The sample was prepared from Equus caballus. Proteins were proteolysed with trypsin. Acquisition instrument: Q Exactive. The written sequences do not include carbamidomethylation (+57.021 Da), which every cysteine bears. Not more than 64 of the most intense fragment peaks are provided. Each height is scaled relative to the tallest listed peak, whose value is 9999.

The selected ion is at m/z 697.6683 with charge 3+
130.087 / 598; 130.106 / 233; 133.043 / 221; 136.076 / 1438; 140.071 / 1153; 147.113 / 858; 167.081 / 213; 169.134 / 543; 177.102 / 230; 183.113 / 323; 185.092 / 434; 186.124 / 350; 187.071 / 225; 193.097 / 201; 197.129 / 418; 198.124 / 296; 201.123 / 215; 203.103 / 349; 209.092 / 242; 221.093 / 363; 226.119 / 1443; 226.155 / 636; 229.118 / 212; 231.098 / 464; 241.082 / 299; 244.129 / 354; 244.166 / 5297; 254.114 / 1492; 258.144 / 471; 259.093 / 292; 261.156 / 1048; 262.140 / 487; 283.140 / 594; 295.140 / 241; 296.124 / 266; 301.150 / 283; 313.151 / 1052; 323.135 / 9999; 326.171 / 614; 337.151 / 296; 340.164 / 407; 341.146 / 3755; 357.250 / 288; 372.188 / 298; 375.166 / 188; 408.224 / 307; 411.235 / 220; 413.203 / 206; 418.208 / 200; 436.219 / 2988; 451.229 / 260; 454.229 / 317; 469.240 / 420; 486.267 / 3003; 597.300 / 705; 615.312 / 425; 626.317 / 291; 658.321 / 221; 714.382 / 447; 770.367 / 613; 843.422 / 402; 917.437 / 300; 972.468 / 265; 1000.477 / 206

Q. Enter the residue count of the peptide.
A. A total of 19 residues.

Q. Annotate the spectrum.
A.
147.113 y1
261.156 y2
486.267 y4
615.312 y5
714.382 y6
843.422 y7
972.468 y8
301.150 b3
626.317 b6
770.367 b8
917.437 b9
130.087 y1-NH3
244.129 y2-NH3
372.188 y3-NH3
469.240 y4-NH3
283.140 b3-H2O
1000.477 b10-H2O
326.171 int PVE
340.164 int PQN
413.203 int PVES
454.229 int VQ[Deamidated]PQ

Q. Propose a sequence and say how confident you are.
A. DGKPVESGFTTEEVQ[Deamidated]PQNK (confidence 98%)

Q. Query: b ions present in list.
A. b3, b6, b8 and b9.